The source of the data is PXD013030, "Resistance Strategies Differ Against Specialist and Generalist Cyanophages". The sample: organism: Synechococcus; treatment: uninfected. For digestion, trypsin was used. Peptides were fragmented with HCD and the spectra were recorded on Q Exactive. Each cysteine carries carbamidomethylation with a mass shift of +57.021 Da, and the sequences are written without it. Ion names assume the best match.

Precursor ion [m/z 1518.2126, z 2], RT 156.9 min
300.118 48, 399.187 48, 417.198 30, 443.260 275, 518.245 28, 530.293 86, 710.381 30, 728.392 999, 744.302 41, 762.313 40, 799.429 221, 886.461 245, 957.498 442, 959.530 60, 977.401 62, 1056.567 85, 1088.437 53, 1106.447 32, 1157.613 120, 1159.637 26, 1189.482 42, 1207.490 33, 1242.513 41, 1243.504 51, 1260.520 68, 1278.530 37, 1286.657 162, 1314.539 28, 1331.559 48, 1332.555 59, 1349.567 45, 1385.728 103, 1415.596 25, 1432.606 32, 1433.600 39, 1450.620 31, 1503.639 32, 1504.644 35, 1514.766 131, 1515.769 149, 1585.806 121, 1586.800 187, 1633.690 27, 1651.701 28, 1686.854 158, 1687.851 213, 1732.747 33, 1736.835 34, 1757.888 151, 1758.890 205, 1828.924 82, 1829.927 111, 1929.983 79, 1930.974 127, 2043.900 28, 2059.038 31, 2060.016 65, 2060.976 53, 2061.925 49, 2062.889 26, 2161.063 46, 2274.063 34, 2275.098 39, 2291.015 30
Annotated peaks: 443.260 [y(4)]; 530.293 [y(5) +S]; 728.392 [y(7) +PT]; 799.429 [y(8) +A]; 886.461 [y(9) +S]; 957.498 [y(10) +A]; 1056.567 [y(11) +V]; 1157.613 [y(12) +T]; 1286.657 [y(13) +E]; 1385.728 [y(14) +V]; 1514.766 [y(15) +E]; 1585.806 [y(16) +A]; 1686.854 [y(17) +T]; 1757.888 [y(18) +A]; 1828.924 [y(19) +A]; 1929.983 [y(20) +T]; 417.198 [b(4)]; 518.245 [b(5) +T]; 762.313 [b(7) +DE]; 977.401 [b(9) +NT]; 1106.447 [b(10) +E]; 1207.490 [b(11) +T]; 1278.530 [b(12) +A]; 1349.567 [b(13) +A]; 1450.620 [b(14) +T]; 710.381 [y(7)-H2O]; 300.118 [b(3)-H2O]; 399.187 [b(4)-H2O]; 744.302 [b(7)-H2O]; 1088.437 [b(10)-H2O]; 1189.482 [b(11)-H2O]; 1260.520 [b(12)-H2O]; 1331.559 [b(13)-H2O]; 1432.606 [b(14)-H2O]; 1433.600 [b(14)-NH3]; 1503.639 [b(15)-H2O]; 1732.747 [b(17)-NH3]; 2291.015 [b(23)-NH3]; 1332.555 [b(13)-H2O 13C]; 1504.644 [b(15)-H2O 13C]; 1515.769 [y(15) 13C]; 1586.800 [y(16) 13C]; 1687.851 [y(17) 13C]; 1758.890 [y(18) 13C]; 1829.927 [y(19) 13C]; 1930.974 [y(20) 13C]
Candidates:
1. DTTVTDENTETAATAEVETVASAPTSPAQK, near certain
Calculated mass: 3034.4102 Da | Matched intensity: 89% | Bonds covered: 20 of 29 | Residues the ladder does not order: D1-V4, D6-E7, N8-T9, P24-T25, P27-K30